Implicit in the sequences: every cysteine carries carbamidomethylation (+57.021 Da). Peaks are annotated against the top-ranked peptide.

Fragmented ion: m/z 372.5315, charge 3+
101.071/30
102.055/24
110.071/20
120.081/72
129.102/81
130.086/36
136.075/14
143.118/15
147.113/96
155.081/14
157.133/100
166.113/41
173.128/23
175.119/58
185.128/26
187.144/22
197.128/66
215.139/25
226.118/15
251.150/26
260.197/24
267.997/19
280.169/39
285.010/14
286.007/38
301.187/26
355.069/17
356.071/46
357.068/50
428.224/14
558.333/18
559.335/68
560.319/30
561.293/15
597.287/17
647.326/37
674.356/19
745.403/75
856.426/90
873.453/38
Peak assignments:
- y1, 175.119
- y2^2+, 166.113
- y4, 559.335
- y4^2+, 280.169
- y5, 674.356
- y7, 873.453
- y7-NH3, 856.426
- y7-H2O^2+, 428.224
- a1, 102.055
- a2, 215.139
- Q immonium, 101.071
Sequence: ELQADLDRR
ID confidence: 99%
Modifications: none
Theoretical neutral mass: 1114.5731 Da
Error: -0.4 ppm
Share of listed intensity explained: 30%
Backbone bonds with an ion: 5 of 8
From protein: WPP domain-interacting protein 2 (LOC107806550, A0A1S4BBG1)
Residues: 40-48
Residues whose order the peaks leave open: E1-L2, Q3-A4, L6-D7

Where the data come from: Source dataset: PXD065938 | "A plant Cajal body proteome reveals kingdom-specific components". Sample species: Nicotiana benthamiana. Recorded for this sample: material: leaf nuclear fractions and isolated Cajal bodies; extract: fluorescence-activated sorted nuclei and particles, crosslink reversed; method: label-free, Orbitrap Exploris 480, top20 HCD; pooled peak list. Proteolysis: trypsin. Charge deconvolution was applied to those fragments whose charge was readable.